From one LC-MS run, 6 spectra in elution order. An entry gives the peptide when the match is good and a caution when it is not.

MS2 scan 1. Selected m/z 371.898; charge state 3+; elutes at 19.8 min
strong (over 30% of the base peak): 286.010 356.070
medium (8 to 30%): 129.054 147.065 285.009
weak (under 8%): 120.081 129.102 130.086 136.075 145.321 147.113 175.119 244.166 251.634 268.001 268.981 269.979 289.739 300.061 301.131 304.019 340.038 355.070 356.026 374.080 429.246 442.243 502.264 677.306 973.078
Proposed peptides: unassigned

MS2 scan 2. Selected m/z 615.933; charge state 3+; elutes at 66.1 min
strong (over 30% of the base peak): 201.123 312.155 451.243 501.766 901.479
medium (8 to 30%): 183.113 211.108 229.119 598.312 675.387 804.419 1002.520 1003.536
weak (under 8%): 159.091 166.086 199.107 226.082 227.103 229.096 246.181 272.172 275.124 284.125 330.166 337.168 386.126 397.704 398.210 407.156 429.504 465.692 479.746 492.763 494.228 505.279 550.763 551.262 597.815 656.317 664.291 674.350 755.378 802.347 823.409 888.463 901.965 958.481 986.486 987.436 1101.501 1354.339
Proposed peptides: no peptide assigned

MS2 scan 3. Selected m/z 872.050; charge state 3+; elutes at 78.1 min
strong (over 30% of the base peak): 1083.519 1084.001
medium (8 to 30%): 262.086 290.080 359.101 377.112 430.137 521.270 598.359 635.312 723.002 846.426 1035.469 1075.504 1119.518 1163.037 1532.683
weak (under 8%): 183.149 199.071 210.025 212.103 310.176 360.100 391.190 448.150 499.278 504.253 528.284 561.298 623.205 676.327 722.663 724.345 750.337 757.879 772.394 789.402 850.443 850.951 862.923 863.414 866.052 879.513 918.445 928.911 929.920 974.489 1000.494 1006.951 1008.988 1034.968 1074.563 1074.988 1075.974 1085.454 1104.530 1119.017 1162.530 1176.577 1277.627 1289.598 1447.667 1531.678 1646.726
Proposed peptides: no confident match

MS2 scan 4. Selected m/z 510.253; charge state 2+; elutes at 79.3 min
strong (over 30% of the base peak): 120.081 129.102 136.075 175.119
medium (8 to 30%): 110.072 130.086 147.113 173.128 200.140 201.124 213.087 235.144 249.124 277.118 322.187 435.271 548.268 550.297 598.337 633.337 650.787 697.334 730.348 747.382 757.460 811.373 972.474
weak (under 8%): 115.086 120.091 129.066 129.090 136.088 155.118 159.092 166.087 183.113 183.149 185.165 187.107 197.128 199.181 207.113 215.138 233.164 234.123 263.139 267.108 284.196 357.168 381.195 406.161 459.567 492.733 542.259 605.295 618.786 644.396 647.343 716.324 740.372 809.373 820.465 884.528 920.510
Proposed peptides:
  VSDLTAEER (0.30)
Annotated peaks: 175.119 (y1); 605.295 (y5); 187.107 (b2)

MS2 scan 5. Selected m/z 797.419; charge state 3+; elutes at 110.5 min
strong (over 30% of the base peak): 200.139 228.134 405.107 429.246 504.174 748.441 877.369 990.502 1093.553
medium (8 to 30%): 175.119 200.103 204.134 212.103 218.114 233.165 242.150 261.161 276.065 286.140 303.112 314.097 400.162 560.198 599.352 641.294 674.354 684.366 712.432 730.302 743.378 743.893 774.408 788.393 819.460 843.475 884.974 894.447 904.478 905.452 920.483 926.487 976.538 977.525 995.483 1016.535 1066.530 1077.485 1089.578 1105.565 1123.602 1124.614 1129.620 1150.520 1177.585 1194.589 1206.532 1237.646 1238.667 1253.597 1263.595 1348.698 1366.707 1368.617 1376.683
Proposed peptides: not identified

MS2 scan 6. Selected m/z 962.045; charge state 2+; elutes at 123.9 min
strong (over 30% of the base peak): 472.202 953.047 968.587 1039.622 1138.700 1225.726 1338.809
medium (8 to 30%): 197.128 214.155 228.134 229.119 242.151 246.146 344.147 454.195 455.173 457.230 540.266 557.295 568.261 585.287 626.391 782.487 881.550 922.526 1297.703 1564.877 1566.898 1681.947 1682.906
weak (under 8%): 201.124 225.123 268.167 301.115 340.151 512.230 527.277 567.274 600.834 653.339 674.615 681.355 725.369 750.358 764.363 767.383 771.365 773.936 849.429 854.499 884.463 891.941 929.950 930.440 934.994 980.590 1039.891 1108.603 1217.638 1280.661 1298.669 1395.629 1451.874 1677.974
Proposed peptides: no confident match

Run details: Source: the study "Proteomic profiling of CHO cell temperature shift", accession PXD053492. The biological source of the sample is Cricetulus griseus. The proteins were cleaved with trypsin. Mass spectrometer Orbitrap Eclipse, fragmentation HCD.